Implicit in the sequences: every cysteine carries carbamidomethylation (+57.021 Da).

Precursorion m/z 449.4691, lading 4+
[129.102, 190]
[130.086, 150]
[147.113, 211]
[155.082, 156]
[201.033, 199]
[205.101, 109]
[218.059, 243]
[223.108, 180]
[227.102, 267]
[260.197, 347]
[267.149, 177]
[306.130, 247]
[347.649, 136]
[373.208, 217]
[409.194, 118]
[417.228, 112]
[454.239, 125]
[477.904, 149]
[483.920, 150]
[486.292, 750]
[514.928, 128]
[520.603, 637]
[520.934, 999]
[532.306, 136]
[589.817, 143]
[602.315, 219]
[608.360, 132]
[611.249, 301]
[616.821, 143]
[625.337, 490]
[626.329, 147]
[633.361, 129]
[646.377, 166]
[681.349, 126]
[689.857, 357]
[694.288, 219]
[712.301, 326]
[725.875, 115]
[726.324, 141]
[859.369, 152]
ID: GCQAEADRAEVSRFAK
Chance of being right: 0.99
Modified residues: only the fixed ones
Elemental formula: C73H119N25O26S
Share of listed intensity explained: 26%
Bonds covered: 7 of 15
Fragment annotation:
* 129.102 = y1-H2O
* 130.086 = y1-NH3
* 147.113 = y1
* 218.059 = b2
* 417.228 = y11 3+
* 483.920 = y13 3+
* 532.306 = y9 2+
* 589.817 = y10 2+
* 616.821 = y11-NH3 2+
* 625.337 = y11 2+
* 681.349 = y12-NH3 2+
* 689.857 = y12 2+
Probable co-eluting peptide: RHDSDTFPELK, charge 3, m/z 448.89; its peaks: y2 260.197, b3 409.194, y4 486.292, y5 633.361, b6 712.301, b7 859.369

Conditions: Sample species: Homo sapiens. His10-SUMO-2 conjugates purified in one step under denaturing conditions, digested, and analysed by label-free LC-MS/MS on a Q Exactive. Sample conditions: strain: U2OS; treatment: hydroxyurea; time: 24 h; extract: His10-SUMO-2 conjugate purification (denaturing). Proteins were proteolysed with trypsin. Precursor fragmentation: HCD.